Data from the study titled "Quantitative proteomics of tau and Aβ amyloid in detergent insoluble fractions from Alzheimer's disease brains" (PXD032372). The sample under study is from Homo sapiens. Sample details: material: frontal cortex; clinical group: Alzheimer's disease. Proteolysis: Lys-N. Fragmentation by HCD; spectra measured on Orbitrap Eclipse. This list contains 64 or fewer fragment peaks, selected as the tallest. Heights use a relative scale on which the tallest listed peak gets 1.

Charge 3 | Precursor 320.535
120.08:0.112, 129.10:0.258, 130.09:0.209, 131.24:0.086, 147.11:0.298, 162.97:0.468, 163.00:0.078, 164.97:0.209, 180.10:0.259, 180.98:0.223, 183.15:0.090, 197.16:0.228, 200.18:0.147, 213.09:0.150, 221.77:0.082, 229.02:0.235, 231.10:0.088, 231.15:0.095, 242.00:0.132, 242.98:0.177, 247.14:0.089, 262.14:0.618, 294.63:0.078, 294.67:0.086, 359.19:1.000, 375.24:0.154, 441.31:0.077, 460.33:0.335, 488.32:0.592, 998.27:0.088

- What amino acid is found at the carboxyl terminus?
  Lysine, K.

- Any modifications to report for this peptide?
  None.

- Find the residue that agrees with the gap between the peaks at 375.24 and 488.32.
  The spacing of 113.08 matches leucine or isoleucine (L/I), whose residue mass is 113.08.

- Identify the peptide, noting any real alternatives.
  KVFLLPDK
Confidence in the match: near certain, 99%

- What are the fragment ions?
  120.08 [imm(F)], 129.10 [y(1)-H2O], 130.09 [y(1)-NH3], 147.11 [y(1)], 180.10 [y(3)^2], 200.18 [a(2)], 213.09 [int(PD)], 247.14 [int(VF)], 262.14 [y(2)], 359.19 [y(3)], 375.24 [b(3)], 460.33 [a(4)], 488.32 [b(4)]

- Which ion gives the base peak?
  Assignment for m/z 359.19: y(3), i.e. the last 3 residues (PDK), charge 1+.